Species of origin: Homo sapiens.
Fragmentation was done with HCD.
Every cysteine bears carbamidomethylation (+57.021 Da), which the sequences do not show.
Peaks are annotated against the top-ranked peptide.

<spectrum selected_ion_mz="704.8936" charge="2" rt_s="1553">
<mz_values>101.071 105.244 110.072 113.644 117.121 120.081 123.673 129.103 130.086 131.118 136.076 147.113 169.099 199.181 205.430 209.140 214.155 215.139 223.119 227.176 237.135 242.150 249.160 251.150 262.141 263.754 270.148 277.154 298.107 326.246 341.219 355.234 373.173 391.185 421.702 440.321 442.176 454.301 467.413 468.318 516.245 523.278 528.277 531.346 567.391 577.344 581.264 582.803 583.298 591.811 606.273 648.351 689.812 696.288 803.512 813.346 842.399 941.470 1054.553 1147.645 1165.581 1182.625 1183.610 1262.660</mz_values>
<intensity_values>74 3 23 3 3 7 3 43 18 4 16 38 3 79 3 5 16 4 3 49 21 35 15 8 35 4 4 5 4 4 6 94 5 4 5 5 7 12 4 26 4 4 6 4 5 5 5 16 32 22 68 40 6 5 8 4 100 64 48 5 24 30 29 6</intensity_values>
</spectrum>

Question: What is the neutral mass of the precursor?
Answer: Result 1407.773 Da; calc: (m/z − 1.00728) × 2.

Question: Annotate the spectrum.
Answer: 147.113 = y1 +K, 262.141 = y2 +D, 391.185 = y3 +E, 606.273 = y5 +SQ, 842.399 = y7 +HV, 421.702 = y7^2+, 941.470 = y8 +V, 1054.553 = y9 +L, 1182.625 = y10 +Q, 591.811 = y10^2+, 648.351 = y11^2+ +L, 227.176 = b2 +IL, 355.234 = b3 +Q, 468.318 = b4 +L, 567.391 = b5 +V, 803.512 = b7 +HV, 1147.645 = b10 +SQE, 1262.660 = b11 +D, 129.103 = y1-18, 130.086 = y1-17, 373.173 = y3-18, 1165.581 = y10-17, 582.803 = y10-18^2+, 583.298 = y10-17^2+, 199.181 = a2, 440.321 = a4, 209.140 = int. VH-28, 214.155 = int. LQ-28, 237.135 = int. VH, 242.150 = int. LQ, 341.219 = int. QLV, 454.301 = int. LQLV, 101.071 = imm. Q, 110.072 = imm. H

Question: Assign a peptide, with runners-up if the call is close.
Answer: {"ILQLVHVSQEDK": "very high, 99%"}